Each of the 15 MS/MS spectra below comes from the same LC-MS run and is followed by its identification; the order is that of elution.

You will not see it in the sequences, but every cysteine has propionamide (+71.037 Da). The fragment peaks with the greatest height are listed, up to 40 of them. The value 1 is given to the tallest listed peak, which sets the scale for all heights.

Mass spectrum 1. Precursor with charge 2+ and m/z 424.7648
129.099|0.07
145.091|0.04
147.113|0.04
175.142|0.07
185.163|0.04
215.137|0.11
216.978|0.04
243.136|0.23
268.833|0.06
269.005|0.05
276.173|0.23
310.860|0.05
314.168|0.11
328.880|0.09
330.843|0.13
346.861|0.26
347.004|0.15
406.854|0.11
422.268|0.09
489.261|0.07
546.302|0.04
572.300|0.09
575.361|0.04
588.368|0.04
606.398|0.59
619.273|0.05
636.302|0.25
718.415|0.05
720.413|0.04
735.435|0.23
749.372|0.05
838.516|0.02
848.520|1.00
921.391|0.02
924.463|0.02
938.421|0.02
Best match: IEAIFKK
Assignment confidence: fairly confident
Formula: C41H69N9O10; Intensity explained: 54%; Bonds covered: 5 of 6; Taxon: Dicentrarchus labrax; Observed mass: 847.515 Da
Peaks accounted for:
| m/z | ion |
|---|---|
| 147.113 | y1 |
| 422.268 | y3 |
| 606.398 | y5 |
| 735.435 | y6 |
| 243.136 | b2 |
| 314.168 | b3 |
| 718.415 | y6-17 |
| 215.137 | a2 |
| 848.520 | parent |

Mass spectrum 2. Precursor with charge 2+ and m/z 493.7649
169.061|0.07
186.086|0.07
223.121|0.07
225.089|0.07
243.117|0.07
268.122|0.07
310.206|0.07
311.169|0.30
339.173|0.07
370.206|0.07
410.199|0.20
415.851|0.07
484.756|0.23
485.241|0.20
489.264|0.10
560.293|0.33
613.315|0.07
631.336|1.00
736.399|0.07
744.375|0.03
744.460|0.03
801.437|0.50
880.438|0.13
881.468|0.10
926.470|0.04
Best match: ANGLAANLDK
Assignment confidence: fairly confident
Formula: C41H71N13O15; Intensity explained: 71%; Bonds covered: 4 of 9; Observed mass: 985.515 Da
Peaks accounted for:
| m/z | ion |
|---|---|
| 489.264 | y4 |
| 560.293 | y5 |
| 631.336 | y6 |
| 801.437 | y8 |
| 186.086 | b2 |
| 613.315 | y6-18 |
| 169.061 | b2-17 |
| 410.199 | b5-17 |
| 484.756 | parent-18^2 |
| 485.241 | parent-17^2 |
| 370.206 | int(LAAN) |

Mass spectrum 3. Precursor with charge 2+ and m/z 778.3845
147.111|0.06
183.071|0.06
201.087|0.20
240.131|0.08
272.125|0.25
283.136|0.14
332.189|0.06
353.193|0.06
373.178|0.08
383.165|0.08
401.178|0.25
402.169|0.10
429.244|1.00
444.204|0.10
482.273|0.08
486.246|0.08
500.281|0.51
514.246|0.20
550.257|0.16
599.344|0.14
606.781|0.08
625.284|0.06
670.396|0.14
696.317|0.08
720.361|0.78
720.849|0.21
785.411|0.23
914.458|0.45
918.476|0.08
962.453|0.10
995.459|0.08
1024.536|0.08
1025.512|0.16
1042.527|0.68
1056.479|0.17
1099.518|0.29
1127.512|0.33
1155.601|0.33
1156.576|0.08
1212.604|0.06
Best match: AEAEIQEDAVAPGQK
Assignment confidence: confident
Formula: C65H106N18O26; Intensity explained: 62%; Bonds covered: 12 of 14; Taxon: Dicentrarchus labrax; Observed mass: 1554.754 Da
Peaks accounted for:
| m/z | ion |
|---|---|
| 147.111 | y1 |
| 332.189 | y3 |
| 429.244 | y4 |
| 500.281 | y5 |
| 599.344 | y6 |
| 670.396 | y7 |
| 785.411 | y8 |
| 914.458 | y9 |
| 1042.527 | y10 |
| 1155.601 | y11 |
| 201.087 | b2 |
| 272.125 | b3 |
| 514.246 | b5 |
| 1056.479 | b10 |
| 1127.512 | b11 |
| 625.284 | b6-17 |
| 1099.518 | a11 |

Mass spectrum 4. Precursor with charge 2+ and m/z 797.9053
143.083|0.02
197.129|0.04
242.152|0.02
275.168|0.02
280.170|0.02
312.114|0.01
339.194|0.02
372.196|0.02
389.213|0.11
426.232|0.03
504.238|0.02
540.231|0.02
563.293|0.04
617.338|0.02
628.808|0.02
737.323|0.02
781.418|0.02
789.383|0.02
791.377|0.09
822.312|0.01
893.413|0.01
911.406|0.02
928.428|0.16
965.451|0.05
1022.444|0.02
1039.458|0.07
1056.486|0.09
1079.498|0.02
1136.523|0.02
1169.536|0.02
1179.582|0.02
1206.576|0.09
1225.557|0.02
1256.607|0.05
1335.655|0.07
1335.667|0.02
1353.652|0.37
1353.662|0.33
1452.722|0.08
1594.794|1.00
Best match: AAVPSIQHCLDNGAK
Assignment confidence: confident
Formula: C67H111N21O22S; Intensity explained: 77%; Bonds covered: 10 of 14; Taxon: Dicentrarchus labrax; Observed mass: 1593.796 Da
Peaks accounted for:
| m/z | ion |
|---|---|
| 275.168 | y3 |
| 389.213 | y4 |
| 504.238 | y5 |
| 791.377 | y7 |
| 928.428 | y8 |
| 1056.486 | y9 |
| 1256.607 | y11 |
| 628.808 | y11^2 |
| 1353.662 | y12 |
| 1452.722 | y13 |
| 143.083 | b2 |
| 242.152 | b3 |
| 426.232 | b5 |
| 1206.576 | b11 |
| 911.406 | y8-17 |
| 1039.458 | y9-17 |
| 1335.655 | y12-18 |
| 789.383 | parent-17^2 |
| 1594.794 | parent |
| 197.129 | int(VP) |
| 312.114 | int(HC) |
| 563.293 | int(PSIQH) |

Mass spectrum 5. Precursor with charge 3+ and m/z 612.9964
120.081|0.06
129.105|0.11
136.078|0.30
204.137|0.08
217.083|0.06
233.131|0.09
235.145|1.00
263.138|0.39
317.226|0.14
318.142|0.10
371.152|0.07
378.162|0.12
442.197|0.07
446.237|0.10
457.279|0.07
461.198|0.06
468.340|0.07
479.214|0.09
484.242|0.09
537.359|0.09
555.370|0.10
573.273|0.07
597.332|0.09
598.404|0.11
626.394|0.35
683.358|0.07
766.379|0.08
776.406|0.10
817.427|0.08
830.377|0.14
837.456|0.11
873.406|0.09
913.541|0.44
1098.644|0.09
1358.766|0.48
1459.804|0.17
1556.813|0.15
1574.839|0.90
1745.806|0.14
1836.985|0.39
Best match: YVDTPYGKPSDALILGK
Assignment confidence: fairly confident
Formula: C85H133N19O26; Intensity explained: 67%; Bonds covered: 7 of 16; Taxon: Dicentrarchus labrax; Observed mass: 1835.967 Da
Peaks accounted for:
| m/z | ion |
|---|---|
| 204.137 | y2 |
| 913.541 | y9 |
| 457.279 | y9^2 |
| 1098.644 | y11 |
| 1358.766 | y13 |
| 1459.804 | y14 |
| 1574.839 | y15 |
| 837.456 | y16^2 |
| 263.138 | b2 |
| 378.162 | b3 |
| 479.214 | b4 |
| 817.427 | b15^2 |
| 1556.813 | y15-18 |
| 461.198 | b4-18 |
| 235.145 | a2 |
| 217.083 | int(DT) |
| 318.142 | int(PYG) |
| 446.237 | int(PYGK) |
| 484.242 | int(PSDAL) |
| 136.078 | imm Y |

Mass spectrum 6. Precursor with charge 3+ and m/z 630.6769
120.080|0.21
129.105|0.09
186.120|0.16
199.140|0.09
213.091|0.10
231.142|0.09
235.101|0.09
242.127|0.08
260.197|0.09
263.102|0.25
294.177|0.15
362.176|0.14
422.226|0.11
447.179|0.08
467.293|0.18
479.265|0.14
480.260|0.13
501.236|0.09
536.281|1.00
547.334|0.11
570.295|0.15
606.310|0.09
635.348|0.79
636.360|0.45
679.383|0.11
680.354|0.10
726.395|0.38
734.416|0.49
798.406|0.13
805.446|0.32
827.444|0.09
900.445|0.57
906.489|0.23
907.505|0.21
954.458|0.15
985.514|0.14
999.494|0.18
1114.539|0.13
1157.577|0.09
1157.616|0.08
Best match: IGKPAPDFSATAVVGGQFK
Assignment confidence: confident
Formula: C87H136N22O25; Intensity explained: 53%; Bonds covered: 9 of 18; Taxon: Dicentrarchus labrax; Observed mass: 1889.009 Da
Peaks accounted for:
| m/z | ion |
|---|---|
| 294.177 | y2 |
| 479.265 | y4 |
| 536.281 | y5 |
| 635.348 | y6 |
| 734.416 | y7 |
| 805.446 | y8 |
| 906.489 | y9 |
| 606.310 | y12^2 |
| 467.293 | b5 |
| 679.383 | b7 |
| 480.260 | y10-18^2 |
| 547.334 | b6-17 |
| 570.295 | b12-17^2 |
| 263.102 | int(DF) |
| 120.080 | imm F |

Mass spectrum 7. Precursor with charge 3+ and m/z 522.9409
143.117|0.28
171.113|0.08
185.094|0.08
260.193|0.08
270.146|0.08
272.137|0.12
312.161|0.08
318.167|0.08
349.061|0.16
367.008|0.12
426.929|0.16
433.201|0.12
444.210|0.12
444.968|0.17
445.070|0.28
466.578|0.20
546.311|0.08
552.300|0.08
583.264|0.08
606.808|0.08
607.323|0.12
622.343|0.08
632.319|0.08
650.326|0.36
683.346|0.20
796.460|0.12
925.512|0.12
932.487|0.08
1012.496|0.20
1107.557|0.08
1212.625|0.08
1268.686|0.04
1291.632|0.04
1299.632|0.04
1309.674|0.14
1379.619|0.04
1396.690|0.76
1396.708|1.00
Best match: GLPSSLSELHLDGNK
Assignment confidence: fairly confident
Formula: C67H111N19O24; Intensity explained: 41%; Bonds covered: 6 of 14; Taxon: Dicentrarchus labrax; Observed mass: 1565.801 Da
Peaks accounted for:
| m/z | ion |
|---|---|
| 433.201 | y4 |
| 683.346 | y6 |
| 1012.496 | y9 |
| 1212.625 | y11 |
| 606.808 | y11^2 |
| 1299.632 | y12 |
| 650.326 | y12^2 |
| 1396.708 | y13 |
| 171.113 | b2 |
| 1107.557 | y10-18 |
| 143.117 | a2 |

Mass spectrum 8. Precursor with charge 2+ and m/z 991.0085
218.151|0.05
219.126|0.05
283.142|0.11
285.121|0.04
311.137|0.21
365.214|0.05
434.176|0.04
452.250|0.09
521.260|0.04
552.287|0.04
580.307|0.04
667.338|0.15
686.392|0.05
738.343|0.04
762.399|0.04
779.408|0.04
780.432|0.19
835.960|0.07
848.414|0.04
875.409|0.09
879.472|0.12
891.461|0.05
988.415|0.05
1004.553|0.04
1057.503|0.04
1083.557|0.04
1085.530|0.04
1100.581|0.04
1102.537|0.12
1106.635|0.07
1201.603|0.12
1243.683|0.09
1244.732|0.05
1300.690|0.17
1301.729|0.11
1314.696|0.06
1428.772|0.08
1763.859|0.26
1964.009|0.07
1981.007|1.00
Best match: YFIEQGHNIVLSQSFAK
Assignment confidence: confident
Formula: C92H137N23O26; Intensity explained: 52%; Bonds covered: 13 of 16; Taxon: Dicentrarchus labrax; Observed mass: 1980.002 Da
Peaks accounted for:
| m/z | ion |
|---|---|
| 218.151 | y2 |
| 365.214 | y3 |
| 452.250 | y4 |
| 580.307 | y5 |
| 667.338 | y6 |
| 780.432 | y7 |
| 1106.635 | y10 |
| 1243.683 | y11 |
| 1300.690 | y12 |
| 1428.772 | y13 |
| 779.408 | y14^2 |
| 835.960 | y15^2 |
| 311.137 | b2 |
| 738.343 | b6 |
| 875.409 | b7 |
| 1102.537 | b9 |
| 1201.603 | b10 |
| 1314.696 | b11 |
| 1763.859 | b15 |
| 283.142 | a2 |

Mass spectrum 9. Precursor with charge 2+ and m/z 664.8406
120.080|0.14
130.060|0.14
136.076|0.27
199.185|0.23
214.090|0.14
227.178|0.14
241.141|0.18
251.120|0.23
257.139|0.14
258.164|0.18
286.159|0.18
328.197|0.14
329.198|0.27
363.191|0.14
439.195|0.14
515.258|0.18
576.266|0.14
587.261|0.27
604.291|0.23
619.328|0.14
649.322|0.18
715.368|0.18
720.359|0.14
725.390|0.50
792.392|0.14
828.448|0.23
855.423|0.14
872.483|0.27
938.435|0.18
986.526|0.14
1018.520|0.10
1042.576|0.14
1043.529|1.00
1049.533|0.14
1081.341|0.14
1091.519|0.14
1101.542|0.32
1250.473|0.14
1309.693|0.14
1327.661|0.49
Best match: WVGNFPIADGPR
Assignment confidence: fairly confident
Formula: C62H89N17O16; Intensity explained: 37%; Bonds covered: 4 of 11; Observed mass: 1327.667 Da
Peaks accounted for:
| m/z | ion |
|---|---|
| 329.198 | y3 |
| 515.258 | y5 |
| 725.390 | y7 |
| 1043.529 | y10 |
| 286.159 | b2 |
| 604.291 | b5 |
| 855.423 | y8-17 |
| 587.261 | b5-17 |
| 258.164 | a2 |
| 120.080 | imm F |

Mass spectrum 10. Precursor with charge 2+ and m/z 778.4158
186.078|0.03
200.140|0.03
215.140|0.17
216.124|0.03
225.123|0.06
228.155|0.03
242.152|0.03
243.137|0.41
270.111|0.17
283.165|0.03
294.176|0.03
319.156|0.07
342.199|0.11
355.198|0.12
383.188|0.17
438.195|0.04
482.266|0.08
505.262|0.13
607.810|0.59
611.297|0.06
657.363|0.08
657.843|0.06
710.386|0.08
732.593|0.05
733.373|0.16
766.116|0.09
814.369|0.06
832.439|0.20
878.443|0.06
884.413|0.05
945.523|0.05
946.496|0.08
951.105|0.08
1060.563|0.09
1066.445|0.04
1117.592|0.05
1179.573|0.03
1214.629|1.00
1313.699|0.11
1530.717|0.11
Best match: EIVPGDIVEVSVGDK
Assignment confidence: confident
Formula: C68H114N16O25; Intensity explained: 68%; Bonds covered: 9 of 14; Observed mass: 1554.817 Da
Peaks accounted for:
| m/z | ion |
|---|---|
| 319.156 | y3 |
| 505.262 | y5 |
| 733.373 | y7 |
| 832.439 | y8 |
| 945.523 | y9 |
| 1060.563 | y10 |
| 1117.592 | y11 |
| 1214.629 | y12 |
| 607.810 | y12^2 |
| 1313.699 | y13 |
| 657.363 | y13^2 |
| 243.137 | b2 |
| 342.199 | b3 |
| 611.297 | b6 |
| 225.123 | b2-18 |
| 215.140 | a2 |

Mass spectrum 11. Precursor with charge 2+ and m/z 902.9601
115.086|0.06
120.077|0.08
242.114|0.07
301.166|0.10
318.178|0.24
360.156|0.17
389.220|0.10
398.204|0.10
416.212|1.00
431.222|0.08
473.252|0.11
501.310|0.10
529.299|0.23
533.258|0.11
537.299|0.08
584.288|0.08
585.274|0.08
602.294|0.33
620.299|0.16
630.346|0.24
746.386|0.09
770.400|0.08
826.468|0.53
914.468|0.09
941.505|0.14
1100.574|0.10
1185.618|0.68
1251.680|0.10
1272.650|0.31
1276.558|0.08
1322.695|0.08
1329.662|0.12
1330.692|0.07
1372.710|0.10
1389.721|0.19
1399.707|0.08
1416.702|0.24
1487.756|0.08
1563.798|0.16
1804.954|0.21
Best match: GIFASGSPFDPVTLPDGK
Assignment confidence: confident
Formula: C83H125N19O26; Intensity explained: 70%; Bonds covered: 10 of 17; Taxon: Dicentrarchus labrax; Observed mass: 1803.906 Da
Peaks accounted for:
| m/z | ion |
|---|---|
| 416.212 | y4 |
| 529.299 | y5 |
| 630.346 | y6 |
| 826.468 | y8 |
| 941.505 | y9 |
| 1185.618 | y11 |
| 1272.650 | y12 |
| 1329.662 | y13 |
| 1416.702 | y14 |
| 1487.756 | y15 |
| 318.178 | b3 |
| 389.220 | b4 |
| 620.299 | b7 |
| 1389.721 | b14 |
| 398.204 | y4-18 |
| 602.294 | b7-18 |
| 242.114 | int(GSP) |
| 360.156 | int(PFD) |

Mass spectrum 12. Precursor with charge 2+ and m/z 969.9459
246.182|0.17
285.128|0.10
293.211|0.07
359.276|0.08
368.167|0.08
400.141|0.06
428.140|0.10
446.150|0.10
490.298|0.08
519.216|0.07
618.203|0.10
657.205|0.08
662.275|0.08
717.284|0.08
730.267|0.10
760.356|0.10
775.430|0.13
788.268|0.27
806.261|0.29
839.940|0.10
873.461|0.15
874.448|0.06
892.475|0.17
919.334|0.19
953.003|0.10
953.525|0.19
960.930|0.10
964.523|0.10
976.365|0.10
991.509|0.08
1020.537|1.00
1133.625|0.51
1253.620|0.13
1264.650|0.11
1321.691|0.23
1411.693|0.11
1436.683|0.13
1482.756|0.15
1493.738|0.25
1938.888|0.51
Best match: AGDSDGDGMIGADEFAALVK
Assignment confidence: fairly confident
Formula: C81H127N21O32S; Intensity explained: 55%; Bonds covered: 9 of 19; Taxon: Dicentrarchus labrax; Observed mass: 1937.877 Da
Peaks accounted for:
| m/z | ion |
|---|---|
| 246.182 | y2 |
| 892.475 | y8 |
| 1020.537 | y10 |
| 1133.625 | y11 |
| 1264.650 | y12 |
| 1321.691 | y13 |
| 1436.683 | y14 |
| 1493.738 | y15 |
| 446.150 | b5 |
| 618.203 | b7 |
| 806.261 | b9 |
| 919.334 | b10 |
| 976.365 | b11 |
| 428.140 | b5-18 |
| 657.205 | b8-18 |
| 960.930 | parent-18^2 |

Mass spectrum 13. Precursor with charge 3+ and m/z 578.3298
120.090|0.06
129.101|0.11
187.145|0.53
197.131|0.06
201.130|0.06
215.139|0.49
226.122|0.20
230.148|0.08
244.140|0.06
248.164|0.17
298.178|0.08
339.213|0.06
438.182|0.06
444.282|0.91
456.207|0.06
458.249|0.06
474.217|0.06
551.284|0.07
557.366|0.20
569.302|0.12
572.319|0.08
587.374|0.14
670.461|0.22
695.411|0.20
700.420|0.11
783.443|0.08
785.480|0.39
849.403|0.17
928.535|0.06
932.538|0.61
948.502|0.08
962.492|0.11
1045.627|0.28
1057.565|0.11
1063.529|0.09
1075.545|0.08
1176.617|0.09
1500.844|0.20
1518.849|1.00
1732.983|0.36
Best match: TLETDKIFDLLPVTK
Assignment confidence: confident
Formula: C80H133N17O25; Intensity explained: 81%; Bonds covered: 10 of 14; Taxon: Dicentrarchus labrax; Observed mass: 1731.968 Da
Peaks accounted for:
| m/z | ion |
|---|---|
| 248.164 | y2 |
| 444.282 | y4 |
| 557.366 | y5 |
| 670.461 | y6 |
| 785.480 | y7 |
| 932.538 | y8 |
| 1045.627 | y9 |
| 587.374 | y10^2 |
| 695.411 | y12^2 |
| 1518.849 | y13 |
| 215.139 | b2 |
| 948.502 | b8 |
| 1063.529 | b9 |
| 1176.617 | b10 |
| 129.101 | y1-18 |
| 230.148 | y2-18 |
| 1500.844 | y13-18 |
| 197.131 | b2-18 |
| 187.145 | a2 |
| 572.319 | parent-18^3 |
| 1732.983 | parent |
| 298.178 | int(PVT) |
| 474.217 | int(ETDK) |

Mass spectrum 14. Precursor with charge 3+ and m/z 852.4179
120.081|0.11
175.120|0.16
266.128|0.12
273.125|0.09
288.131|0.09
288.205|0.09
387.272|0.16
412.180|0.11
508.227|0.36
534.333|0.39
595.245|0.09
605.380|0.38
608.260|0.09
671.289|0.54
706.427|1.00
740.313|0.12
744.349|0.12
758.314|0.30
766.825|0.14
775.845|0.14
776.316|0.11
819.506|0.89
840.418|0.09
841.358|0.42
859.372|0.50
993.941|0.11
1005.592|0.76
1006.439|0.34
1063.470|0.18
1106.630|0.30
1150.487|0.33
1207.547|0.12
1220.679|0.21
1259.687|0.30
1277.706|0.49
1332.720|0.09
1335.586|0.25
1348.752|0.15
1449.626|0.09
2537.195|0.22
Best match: HQNGAYSTFGSGAGNTWLTAFVLR
Assignment confidence: confident
Formula: C115H167N33O34; Intensity explained: 89%; Bonds covered: 20 of 23; Observed mass: 2554.232 Da
Peaks accounted for:
| m/z | ion |
|---|---|
| 175.120 | y1 |
| 288.205 | y2 |
| 387.272 | y3 |
| 534.333 | y4 |
| 605.380 | y5 |
| 706.427 | y6 |
| 819.506 | y7 |
| 1005.592 | y8 |
| 1106.630 | y9 |
| 1220.679 | y10 |
| 1277.706 | y11 |
| 1348.752 | y12 |
| 266.128 | b2 |
| 508.227 | b5 |
| 671.289 | b6 |
| 758.314 | b7 |
| 859.372 | b8 |
| 1006.439 | b9 |
| 1063.470 | b10 |
| 1150.487 | b11 |
| 1335.586 | b14 |
| 1449.626 | b15 |
| 775.845 | b16^2 |
| 1259.687 | y11-18 |
| 840.418 | y16-17^2 |
| 740.313 | b7-18 |
| 841.358 | b8-18 |
| 595.245 | b12-18^2 |
| 766.825 | b16-18^2 |
| 120.081 | imm F |

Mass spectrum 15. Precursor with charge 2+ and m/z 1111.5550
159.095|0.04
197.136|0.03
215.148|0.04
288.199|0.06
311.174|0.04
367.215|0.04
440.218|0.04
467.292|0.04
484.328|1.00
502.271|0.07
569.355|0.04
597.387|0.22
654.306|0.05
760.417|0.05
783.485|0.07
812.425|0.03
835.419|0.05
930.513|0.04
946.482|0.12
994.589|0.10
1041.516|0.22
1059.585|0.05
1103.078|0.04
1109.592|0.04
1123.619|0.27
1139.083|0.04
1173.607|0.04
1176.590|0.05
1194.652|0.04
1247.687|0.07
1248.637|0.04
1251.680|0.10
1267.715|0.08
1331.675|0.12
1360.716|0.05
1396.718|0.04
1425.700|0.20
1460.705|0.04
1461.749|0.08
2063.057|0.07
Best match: TLWTIM(ox)EGTDQM(ox)WLPVIR
Assignment confidence: fairly confident
Formula: C100H156N24O29S2; Intensity explained: 40%; Bonds covered: 8 of 17; Taxon: Dicentrarchus labrax; Observed mass: 2221.095 Da
Peaks accounted for:
| m/z | ion |
|---|---|
| 288.199 | y2 |
| 484.328 | y4 |
| 783.485 | y6 |
| 930.513 | y7 |
| 1173.607 | y9 |
| 1331.675 | y11 |
| 1460.705 | y12 |
| 502.271 | b4 |
| 467.292 | y4-17 |
| 1396.718 | y12-64 |

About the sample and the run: Organism(s): Dicentrarchus labrax. Conditions of this sample: run type: pooled QC. The digesting enzyme was trypsin. Acquired on TripleTOF 5600.